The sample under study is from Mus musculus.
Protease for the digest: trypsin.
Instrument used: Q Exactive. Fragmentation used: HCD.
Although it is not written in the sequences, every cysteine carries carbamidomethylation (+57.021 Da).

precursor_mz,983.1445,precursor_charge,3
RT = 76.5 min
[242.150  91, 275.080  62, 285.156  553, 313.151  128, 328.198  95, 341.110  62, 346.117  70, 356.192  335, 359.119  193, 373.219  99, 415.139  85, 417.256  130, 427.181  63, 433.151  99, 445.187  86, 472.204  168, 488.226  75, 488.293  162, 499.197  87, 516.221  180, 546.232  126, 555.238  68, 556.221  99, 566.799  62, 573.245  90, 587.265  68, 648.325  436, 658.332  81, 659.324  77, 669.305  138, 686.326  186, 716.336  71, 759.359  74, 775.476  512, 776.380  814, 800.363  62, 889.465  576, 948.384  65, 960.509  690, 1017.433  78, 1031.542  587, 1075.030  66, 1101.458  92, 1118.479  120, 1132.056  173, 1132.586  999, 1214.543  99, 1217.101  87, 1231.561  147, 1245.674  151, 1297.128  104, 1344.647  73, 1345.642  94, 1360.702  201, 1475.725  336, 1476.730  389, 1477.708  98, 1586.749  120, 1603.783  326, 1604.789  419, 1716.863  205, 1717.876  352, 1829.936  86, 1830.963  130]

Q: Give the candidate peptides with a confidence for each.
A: AVNACGINCSALLQDDITAAIQCAK(gg)R
How sure: 99%

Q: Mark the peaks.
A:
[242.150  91 int(LQ), 275.080  62 int(NC), 285.156  553 b3, 313.151  128 ?, 328.198  95 a4, 341.110  62 ?, 346.117  70 int(NAC), 356.192  335 b4, 359.119  193 int(QDD), 373.219  99 ?, 415.139  85 ?, 417.256  130 y2, 427.181  63 ?, 433.151  99 int(NCSA), 445.187  86 int(VNAC), 472.204  168 int(LQDD), 488.226  75 a5, 488.293  162 y3, 499.197  87 b5-NH3, 516.221  180 b5, 546.232  126 ?, 555.238  68 b6-H2O, 556.221  99 b6-NH3, 566.799  62 y9²⁺, 573.245  90 b6, 587.265  68 ?, 648.325  436 y4, 658.332  81 a7, 659.324  77 ?, 669.305  138 b7-NH3, 686.326  186 b7, 716.336  71 ?, 759.359  74 y5-NH3, 775.476  512 ?, 776.380  814 y5, 800.363  62 b8, 889.465  576 y6, 948.384  65 ?, 960.509  690 y7, 1017.433  78 ?, 1031.542  587 y8, 1075.030  66 ?, 1101.458  92 b11-NH3, 1118.479  120 b11, 1132.056  173 ?, 1132.586  999 y9, 1214.543  99 b12-NH3, 1217.101  87 ?, 1231.561  147 b12, 1245.674  151 y10, 1297.128  104 ?, 1344.647  73 b13, 1345.642  94 b13+i, 1360.702  201 y11, 1475.725  336 y12, 1476.730  389 y12+i, 1477.708  98 ?, 1586.749  120 y13-NH3, 1603.783  326 y13, 1604.789  419 y13+i, 1716.863  205 y14, 1717.876  352 y14+i, 1829.936  86 y15, 1830.963  130 ?]

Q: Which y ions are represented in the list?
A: y2, y3, y4, y5, y6, y7, y8, y9, y10, y11, y12, y13, y14 and y15.

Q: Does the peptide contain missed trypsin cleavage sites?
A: No missed sites.